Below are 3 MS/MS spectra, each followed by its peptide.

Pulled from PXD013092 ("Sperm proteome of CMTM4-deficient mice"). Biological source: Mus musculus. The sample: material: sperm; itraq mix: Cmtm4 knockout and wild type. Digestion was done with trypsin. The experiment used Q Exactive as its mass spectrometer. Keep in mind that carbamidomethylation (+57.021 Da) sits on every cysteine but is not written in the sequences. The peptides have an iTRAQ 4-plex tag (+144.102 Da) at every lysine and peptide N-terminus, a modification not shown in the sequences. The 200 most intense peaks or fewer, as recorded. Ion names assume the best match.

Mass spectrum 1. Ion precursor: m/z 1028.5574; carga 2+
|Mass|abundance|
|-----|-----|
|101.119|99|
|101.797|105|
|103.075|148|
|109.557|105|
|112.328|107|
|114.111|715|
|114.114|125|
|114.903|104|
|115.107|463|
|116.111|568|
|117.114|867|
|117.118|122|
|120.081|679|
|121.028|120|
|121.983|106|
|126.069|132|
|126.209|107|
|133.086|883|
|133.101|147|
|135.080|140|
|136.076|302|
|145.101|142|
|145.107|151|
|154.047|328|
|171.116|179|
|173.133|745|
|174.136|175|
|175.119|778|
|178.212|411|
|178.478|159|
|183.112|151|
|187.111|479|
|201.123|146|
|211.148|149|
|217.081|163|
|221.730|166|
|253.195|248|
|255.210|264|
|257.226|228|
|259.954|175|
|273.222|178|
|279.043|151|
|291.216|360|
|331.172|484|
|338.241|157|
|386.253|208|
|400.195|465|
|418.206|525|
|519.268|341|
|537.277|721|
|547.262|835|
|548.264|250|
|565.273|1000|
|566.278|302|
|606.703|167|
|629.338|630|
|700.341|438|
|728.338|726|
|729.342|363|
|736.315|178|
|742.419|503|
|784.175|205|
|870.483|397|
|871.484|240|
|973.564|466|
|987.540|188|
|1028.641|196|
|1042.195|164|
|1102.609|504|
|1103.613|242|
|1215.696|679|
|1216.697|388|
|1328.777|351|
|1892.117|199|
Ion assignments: 175.119 y1 +R | 973.564 y9 | 1102.609 y10 +E | 1215.696 y11 +I | 1328.777 y12 +I | 331.172 b2 +AD | 418.206 b3 +S | 565.273 b4 +F | 728.338 b5 +Y | 400.195 b3-H2O | 547.262 b4-H2O | 537.277 a4 | 700.341 a5 | 183.112 internal SI-H2O | 201.123 internal SI | 217.081 internal ES | 120.081 immonium F | 136.076 immonium Y | 114.111 tag reporter | 114.114 tag reporter | 115.107 tag reporter | 116.111 tag reporter | 117.114 tag reporter | 117.118 tag reporter | 548.264 b4-H2O iso1 | 566.278 b4 iso1 | 729.342 b5 iso1 | 1103.613 y10 iso1 | 1216.697 y11 iso1
Best hit: ADSFYIIESGEVSILIR
Confidence: secure, 99%

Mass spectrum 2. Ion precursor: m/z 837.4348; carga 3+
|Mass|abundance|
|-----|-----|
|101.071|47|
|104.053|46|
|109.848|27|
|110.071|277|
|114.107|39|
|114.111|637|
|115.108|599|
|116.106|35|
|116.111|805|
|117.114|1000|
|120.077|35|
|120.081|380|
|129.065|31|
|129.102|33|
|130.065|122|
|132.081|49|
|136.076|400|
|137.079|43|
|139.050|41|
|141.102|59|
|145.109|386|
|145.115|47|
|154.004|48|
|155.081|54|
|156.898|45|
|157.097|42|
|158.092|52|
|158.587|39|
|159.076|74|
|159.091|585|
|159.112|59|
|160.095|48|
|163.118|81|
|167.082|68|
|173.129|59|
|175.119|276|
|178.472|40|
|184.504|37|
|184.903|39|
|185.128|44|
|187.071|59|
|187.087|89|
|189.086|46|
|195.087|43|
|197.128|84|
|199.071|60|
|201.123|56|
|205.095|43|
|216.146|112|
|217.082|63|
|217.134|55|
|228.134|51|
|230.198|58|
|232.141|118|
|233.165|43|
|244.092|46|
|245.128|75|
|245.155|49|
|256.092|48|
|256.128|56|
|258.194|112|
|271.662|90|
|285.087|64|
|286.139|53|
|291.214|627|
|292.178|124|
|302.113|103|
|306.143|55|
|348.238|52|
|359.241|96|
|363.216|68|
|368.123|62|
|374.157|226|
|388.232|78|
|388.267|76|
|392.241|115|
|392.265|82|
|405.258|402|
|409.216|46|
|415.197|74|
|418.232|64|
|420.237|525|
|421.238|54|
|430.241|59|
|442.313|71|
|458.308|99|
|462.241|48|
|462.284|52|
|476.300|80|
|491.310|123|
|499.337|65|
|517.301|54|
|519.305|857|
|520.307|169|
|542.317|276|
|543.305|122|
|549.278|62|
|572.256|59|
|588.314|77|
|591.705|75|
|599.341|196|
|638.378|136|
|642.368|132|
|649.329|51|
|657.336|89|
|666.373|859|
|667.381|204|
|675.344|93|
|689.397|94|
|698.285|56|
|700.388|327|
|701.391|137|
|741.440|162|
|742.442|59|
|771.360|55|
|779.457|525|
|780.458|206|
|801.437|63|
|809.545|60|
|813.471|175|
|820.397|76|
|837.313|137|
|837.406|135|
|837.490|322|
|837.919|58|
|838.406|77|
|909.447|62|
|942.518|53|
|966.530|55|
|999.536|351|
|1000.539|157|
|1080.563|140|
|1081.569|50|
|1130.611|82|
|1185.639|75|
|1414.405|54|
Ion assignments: 291.214 y1 +K | 405.258 y2 +N | 542.317 y3 +H | 271.662 y3(2+) | 599.341 y4 +G | 700.388 y5 +T | 813.471 y6 +I | 942.518 y7 +E | 999.536 y8 +G | 1185.639 y10 +SV | 292.178 b1 +F | 420.237 b3 +GA | 519.305 b4 +V | 666.373 b5 +F | 779.457 b6 +L | 1080.563 b8 +WD | 388.232 y2-NH3 | 392.241 a3 | 491.310 a4 | 638.378 a5 | 101.071 internal GA-CO | 129.065 internal GA | 129.102 internal VG-CO | 157.097 internal VG | 159.076 internal TG | 187.071 internal GE | 189.086 internal DT-CO | 195.087 internal GH | 199.071 internal DT-H2O | 217.082 internal DT | 228.134 internal GAV | 286.139 internal VGE | 302.113 internal WD | 415.197 internal LWD | 110.071 immonium H | 120.081 immonium F | 159.091 immonium W | 145.109 intact tag | 114.107 tag reporter | 114.111 tag reporter | 115.108 tag reporter | 116.106 tag reporter | 116.111 tag reporter | 117.114 tag reporter | 160.095 immonium W iso1 | 421.238 b3 iso1 | 520.307 b4 iso1 | 667.381 b5 iso1 | 701.391 y5 iso1 | 780.458 b6 iso1 | 1000.539 y8 iso1 | 1081.569 b8 iso1
Best hit: FGAVFLWDTGSSVGEITGHNK
Confidence: secure, 99%

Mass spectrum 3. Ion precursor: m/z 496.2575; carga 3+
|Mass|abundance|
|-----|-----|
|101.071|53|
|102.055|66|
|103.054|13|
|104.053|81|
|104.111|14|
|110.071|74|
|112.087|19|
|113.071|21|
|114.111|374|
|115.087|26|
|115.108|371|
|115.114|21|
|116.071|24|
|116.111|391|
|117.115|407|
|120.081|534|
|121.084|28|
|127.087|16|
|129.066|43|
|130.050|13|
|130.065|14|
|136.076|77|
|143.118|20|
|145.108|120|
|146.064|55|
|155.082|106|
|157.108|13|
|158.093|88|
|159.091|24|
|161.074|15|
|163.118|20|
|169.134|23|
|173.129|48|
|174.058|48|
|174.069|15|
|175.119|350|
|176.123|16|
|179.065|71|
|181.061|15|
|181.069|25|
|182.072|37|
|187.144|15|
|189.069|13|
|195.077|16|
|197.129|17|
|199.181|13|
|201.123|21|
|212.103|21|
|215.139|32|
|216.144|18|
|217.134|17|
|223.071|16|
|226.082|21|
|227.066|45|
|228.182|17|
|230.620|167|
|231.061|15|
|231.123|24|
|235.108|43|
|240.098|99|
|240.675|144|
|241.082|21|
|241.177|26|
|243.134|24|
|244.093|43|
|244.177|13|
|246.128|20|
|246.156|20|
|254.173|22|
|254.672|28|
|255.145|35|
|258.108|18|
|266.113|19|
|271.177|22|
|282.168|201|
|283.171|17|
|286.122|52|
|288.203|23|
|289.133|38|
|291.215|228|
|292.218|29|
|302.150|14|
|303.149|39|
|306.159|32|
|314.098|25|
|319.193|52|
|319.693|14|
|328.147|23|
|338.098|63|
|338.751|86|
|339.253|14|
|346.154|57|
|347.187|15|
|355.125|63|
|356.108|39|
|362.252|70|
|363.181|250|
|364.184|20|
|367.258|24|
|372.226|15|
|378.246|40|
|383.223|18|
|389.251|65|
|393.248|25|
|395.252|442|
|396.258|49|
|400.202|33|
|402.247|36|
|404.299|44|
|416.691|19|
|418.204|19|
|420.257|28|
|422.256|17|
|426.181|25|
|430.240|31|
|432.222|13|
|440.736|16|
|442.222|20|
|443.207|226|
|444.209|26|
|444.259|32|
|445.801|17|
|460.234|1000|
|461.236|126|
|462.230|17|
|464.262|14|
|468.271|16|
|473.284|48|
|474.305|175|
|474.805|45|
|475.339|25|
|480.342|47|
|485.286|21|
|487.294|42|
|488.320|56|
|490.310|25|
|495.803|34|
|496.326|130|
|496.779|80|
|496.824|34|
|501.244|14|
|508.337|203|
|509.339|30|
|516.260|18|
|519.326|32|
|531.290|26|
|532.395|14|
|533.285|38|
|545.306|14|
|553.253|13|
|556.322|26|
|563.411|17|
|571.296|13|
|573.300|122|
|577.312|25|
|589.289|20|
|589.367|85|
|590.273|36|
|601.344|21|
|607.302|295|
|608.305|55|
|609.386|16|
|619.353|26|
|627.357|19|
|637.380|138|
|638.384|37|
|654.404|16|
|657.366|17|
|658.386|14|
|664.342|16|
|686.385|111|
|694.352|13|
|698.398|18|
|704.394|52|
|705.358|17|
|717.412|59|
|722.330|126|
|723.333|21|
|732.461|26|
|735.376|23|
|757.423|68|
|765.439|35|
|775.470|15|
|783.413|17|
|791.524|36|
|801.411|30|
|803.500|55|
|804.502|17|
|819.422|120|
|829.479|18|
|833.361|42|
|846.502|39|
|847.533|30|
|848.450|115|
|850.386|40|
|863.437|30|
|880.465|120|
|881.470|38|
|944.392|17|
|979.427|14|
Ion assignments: 175.119 y1 +R | 306.159 y2 +M | 363.181 y3 +G | 460.234 y4 +P | 230.620 y4(2+) | 607.302 y5 +F | 722.330 y6 +D | 850.386 y7 +Q | 979.427 y8 +E | 282.168 b1 +H | 395.252 b2 +L | 508.337 b3 +I | 254.672 b3(2+) | 637.380 b4 +E | 319.193 b4(2+) | 765.439 b5 +Q | 383.223 b5(2+) | 880.465 b6 +D | 440.736 b6(2+) | 157.108 y1-H2O | 158.093 y1-NH3 | 289.133 y2-NH3 | 346.154 y3-NH3 | 442.222 y4-H2O | 443.207 y4-NH3 | 590.273 y5-NH3 | 833.361 y7-NH3 | 416.691 y7-H2O(2+) | 863.437 b6-NH3 | 432.222 b6-NH3(2+) | 254.173 a1 | 367.258 a2 | 480.342 a3 | 609.386 a4 | 127.087 internal PG-CO | 155.082 internal PG | 161.074 internal GM-CO | 189.069 internal GM | 215.139 internal IE-CO | 240.098 internal EQ-H2O | 243.134 internal IE | 244.093 internal QD | 258.108 internal EQ | 286.122 internal PGM | 302.150 internal FPG | 101.071 immonium Q | 102.055 immonium E | 104.053 immonium M | 110.071 immonium H | 112.087 immonium R-NH3 | 120.081 immonium F | 145.108 intact tag | 114.111 tag reporter | 115.108 tag reporter | 115.114 tag reporter | 116.111 tag reporter | 117.115 tag reporter | 121.084 immonium F iso1 | 176.123 y1 iso1 | 231.123 y4(2+) iso1 | 283.171 b1 iso1 | 319.693 b4(2+) iso1 | 364.184 y3 iso1 | 396.258 b2 iso1 | 444.209 y4-NH3 iso1 | 461.236 y4 iso1 | 509.339 b3 iso1 | 608.305 y5 iso1 | 638.384 b4 iso1 | 723.333 y6 iso1 | 881.470 b6 iso1
Best hit: HLIEQDFPGMR
Confidence: secure, 99%